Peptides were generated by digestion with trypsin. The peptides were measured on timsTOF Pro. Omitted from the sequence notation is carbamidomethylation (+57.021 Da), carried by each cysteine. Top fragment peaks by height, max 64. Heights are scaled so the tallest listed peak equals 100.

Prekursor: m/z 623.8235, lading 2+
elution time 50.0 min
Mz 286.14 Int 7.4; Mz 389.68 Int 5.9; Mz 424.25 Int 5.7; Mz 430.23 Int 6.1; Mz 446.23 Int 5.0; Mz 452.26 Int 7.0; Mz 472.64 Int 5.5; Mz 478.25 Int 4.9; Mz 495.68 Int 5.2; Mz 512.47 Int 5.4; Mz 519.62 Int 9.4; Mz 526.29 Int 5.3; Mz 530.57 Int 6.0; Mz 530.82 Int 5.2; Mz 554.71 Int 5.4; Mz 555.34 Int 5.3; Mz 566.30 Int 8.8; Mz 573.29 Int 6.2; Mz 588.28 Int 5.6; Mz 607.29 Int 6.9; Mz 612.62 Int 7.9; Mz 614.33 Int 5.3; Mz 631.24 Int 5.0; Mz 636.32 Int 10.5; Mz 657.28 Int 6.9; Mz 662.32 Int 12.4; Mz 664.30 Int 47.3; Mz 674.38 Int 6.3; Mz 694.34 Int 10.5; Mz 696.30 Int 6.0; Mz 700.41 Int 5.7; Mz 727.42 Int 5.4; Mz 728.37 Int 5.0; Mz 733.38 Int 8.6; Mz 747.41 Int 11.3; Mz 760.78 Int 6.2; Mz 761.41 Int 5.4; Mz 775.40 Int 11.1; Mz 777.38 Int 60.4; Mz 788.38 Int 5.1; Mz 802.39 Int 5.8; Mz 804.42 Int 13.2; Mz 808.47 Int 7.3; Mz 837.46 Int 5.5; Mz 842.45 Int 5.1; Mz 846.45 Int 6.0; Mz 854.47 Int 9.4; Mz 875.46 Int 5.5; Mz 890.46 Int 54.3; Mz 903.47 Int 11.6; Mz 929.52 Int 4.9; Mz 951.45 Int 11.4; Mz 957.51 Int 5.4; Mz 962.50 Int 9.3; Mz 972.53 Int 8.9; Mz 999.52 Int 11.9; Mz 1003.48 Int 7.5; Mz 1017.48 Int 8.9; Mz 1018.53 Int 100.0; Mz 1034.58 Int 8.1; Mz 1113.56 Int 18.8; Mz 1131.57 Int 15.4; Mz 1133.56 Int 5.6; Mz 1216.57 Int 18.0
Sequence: EVGAILDRYNP
Match confidence: very high
Modifications: none
Monoisotopic mass: 1245.6354 Da
Intensity explained: 48%
Cleavages seen: 7 of 10
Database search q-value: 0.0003
Order taken from the database: E1-V2, D7-R8, Y9-N10
Explained peaks: b(3) 286.14 | b(5)-H2O 452.26 | b(10)²⁺ 566.30 | y(5) 664.30 | y(6) 777.38 | b(8)-NH3 837.46 | b(8) 854.47 | y(7) 890.46 | b(9)-H2O 999.52 | y(9) 1018.53 | b(10)-H2O 1113.56 | b(10) 1131.57